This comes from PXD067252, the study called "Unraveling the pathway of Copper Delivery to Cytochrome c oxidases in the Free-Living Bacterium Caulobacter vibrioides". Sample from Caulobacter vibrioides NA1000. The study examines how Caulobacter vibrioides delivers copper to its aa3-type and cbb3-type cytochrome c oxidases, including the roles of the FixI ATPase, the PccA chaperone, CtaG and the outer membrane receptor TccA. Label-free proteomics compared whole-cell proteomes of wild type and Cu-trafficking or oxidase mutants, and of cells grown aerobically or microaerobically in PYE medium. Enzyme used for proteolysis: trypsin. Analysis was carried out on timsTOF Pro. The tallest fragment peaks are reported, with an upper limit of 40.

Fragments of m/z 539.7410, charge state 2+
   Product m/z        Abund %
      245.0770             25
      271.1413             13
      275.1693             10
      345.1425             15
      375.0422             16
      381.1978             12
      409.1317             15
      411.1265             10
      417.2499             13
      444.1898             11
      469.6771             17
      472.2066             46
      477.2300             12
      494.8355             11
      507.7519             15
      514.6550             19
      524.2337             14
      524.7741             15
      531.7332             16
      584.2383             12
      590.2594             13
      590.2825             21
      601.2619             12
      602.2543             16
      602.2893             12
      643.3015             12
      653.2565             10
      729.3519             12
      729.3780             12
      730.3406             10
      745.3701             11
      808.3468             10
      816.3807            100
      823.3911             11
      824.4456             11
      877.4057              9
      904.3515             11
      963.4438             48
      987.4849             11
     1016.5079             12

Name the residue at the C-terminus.
Arginine, written R.

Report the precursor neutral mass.
Taking the proton mass 1.00728 off the m/z and then multiplying by 2 gives 1077.467 Da.

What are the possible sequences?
{"DFSKEHC(cam)R": "99%"}

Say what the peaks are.
y3 472.2066; y4 601.2619; y5 729.3519; y6 816.3807; b7 904.3515; y7 963.4438

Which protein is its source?
thioredoxin-dependent peroxiredoxin (CCNA_01745, A0A0H3C7B2), residues 103 to 110.

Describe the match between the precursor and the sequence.
Compared with the calculated m/z (539.7404), the error amounts to +1.2 ppm.

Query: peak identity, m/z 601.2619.
You are looking at y4 at m/z 601.2619, which corresponds to the last 4 residues (EHCR), charge 1+.